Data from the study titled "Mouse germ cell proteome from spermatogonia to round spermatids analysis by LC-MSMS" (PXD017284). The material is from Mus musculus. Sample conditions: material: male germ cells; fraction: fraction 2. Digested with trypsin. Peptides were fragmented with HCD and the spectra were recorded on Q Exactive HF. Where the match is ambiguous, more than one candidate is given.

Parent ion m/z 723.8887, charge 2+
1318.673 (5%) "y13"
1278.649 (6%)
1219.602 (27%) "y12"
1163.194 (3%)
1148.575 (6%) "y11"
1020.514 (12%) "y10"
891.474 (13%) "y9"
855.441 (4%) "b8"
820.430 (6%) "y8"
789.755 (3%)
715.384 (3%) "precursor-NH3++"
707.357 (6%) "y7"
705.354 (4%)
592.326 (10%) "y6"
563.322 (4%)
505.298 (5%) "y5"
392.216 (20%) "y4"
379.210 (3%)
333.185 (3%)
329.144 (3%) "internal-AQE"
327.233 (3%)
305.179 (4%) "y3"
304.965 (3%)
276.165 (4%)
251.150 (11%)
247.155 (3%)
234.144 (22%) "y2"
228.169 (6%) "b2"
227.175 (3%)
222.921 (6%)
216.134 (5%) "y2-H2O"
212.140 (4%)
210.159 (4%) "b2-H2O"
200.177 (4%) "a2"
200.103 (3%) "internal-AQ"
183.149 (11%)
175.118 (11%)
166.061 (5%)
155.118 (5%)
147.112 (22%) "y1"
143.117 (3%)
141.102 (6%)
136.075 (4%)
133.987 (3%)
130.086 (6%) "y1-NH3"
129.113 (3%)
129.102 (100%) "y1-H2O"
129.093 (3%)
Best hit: KVAQEAIDSLSASK (0.99)
Mods: none
Backbone bonds with an ion: 13 of 13
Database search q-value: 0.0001
Protein match: Dual serine/threonine and tyrosine protein kinase (Dstyk, Q6XUX1)
Protein positions: 565-578
Precursor neutral mass: 1445.763 Da
Order taken from the database: none